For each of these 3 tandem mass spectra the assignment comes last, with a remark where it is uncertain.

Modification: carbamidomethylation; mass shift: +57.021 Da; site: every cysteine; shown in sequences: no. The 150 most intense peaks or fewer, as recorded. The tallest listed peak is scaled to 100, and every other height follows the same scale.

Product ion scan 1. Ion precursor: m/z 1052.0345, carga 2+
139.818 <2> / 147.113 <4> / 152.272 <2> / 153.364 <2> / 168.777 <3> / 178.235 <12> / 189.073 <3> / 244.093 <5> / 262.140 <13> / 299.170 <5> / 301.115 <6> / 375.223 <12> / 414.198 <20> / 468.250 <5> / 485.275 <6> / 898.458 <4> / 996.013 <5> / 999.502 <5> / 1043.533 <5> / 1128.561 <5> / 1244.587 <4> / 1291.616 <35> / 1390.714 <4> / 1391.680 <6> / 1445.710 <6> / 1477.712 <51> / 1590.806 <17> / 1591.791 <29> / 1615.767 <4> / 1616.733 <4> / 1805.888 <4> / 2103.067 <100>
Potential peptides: no peptide assigned

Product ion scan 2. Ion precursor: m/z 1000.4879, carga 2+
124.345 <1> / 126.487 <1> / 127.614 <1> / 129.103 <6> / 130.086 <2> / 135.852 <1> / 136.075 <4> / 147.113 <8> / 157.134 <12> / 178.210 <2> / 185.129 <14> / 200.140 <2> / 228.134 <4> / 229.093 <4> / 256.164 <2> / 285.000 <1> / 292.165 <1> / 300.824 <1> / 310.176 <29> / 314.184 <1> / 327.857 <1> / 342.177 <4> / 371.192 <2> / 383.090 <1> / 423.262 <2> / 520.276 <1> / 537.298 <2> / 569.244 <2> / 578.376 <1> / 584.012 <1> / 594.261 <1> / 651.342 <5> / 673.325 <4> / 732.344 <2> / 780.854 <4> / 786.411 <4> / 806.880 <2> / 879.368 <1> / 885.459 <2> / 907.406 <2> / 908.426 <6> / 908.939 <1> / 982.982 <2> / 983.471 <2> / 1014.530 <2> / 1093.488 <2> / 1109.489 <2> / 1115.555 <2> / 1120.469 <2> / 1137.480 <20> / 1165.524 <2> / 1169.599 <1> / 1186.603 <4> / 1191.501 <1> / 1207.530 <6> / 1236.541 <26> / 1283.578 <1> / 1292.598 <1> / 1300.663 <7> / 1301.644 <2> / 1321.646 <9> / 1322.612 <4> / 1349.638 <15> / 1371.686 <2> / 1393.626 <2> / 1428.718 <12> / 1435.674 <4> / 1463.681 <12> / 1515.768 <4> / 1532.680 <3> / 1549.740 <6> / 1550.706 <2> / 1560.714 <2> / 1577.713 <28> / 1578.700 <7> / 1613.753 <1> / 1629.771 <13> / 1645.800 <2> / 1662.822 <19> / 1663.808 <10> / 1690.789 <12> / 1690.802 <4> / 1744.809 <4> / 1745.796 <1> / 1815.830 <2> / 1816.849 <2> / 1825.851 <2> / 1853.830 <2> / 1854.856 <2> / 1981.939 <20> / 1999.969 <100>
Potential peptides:
1) ALADNSGANATEVINNIYK + a sodium ion in place of a proton (+21.982 Da) (site open) (90%)
Peak assignments:
ion	m/z
p	1999.97
y2	310.18
b16	1577.71
b13	1236.54
b12	1137.48
b14	1349.64
b2	185.13
y15	1629.77
b15	1463.68
y13	1428.72
a2	157.13
y1	147.11
y11	1300.66
y1-H2O	129.10
y17++	908.43
y5	651.34
internal NN	229.09
y10	1186.60
a15	1435.67
b17	1690.80
Imm-Y	136.08
y14	1515.77
y16	1744.81
internal INN	342.18
internal IN	228.13
internal IN-CO	200.14
y1-NH3	130.09
b12-NH3	1120.47
y8	1014.53
y9	1115.56
b4	371.19
y4	537.30
y3	423.26
b18	1853.83
a12	1109.49
y12	1371.69
b3	256.16
b16-NH3	1560.71
y17	1815.83
y15-NH3++	806.88
y2-H2O	292.17
y10-NH3	1169.60
y4-NH3	520.28

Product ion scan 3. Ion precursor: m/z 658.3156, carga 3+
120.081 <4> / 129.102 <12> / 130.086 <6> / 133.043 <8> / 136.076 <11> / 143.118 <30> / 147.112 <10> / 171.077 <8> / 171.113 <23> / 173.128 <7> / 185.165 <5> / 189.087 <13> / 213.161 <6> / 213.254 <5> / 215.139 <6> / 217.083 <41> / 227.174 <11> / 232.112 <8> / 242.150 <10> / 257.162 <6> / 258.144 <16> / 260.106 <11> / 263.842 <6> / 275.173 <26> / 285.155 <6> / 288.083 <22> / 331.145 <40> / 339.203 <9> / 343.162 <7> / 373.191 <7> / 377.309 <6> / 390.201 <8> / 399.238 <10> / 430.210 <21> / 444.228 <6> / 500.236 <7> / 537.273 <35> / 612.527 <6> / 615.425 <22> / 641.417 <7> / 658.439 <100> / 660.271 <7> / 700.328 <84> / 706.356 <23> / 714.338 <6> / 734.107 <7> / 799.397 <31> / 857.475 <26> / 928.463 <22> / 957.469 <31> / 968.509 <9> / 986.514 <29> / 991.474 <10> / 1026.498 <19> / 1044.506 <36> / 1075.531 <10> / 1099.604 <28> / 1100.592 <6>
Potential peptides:
1) AVCVLN(deam)GDVSGTVYFDQK (90%)
Monoisotopic mass: 1971.9248 Da
Bond coverage: 11 of 17
Residues whose order the peaks leave open: A1-V2, L5-V9, G11-T12
Peak assignments:
ion	m/z
y5	700.33
b3	331.15
y9	1044.51
y4	537.27
y8	957.47
y6	799.40
a2	143.12
y2	275.17
b2	171.11
internal N(deam)GD	288.08
b4	430.21
y9-H2O	1026.50
y2-NH3	258.14
y1-H2O	129.10
Imm-Y	136.08
internal VC	260.11
y1	147.11
y3	390.20
Imm-C(cam)	133.04
internal VC-CO	232.11
internal CVL	373.19
internal VL	213.16
y2-H2O	257.16
y1-NH3	130.09
internal VL-CO	185.17
Imm-F	120.08

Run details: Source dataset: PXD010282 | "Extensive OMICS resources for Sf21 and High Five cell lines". Species in the dataset: Spodoptera frugiperda and Trichoplusia ni. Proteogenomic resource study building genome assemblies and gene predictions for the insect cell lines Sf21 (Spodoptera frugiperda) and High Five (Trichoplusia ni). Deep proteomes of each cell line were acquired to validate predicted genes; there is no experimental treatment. The enzyme used for digestion was trypsin. Fragment peaks have been charge-reduced to 1+ wherever their charge could be determined.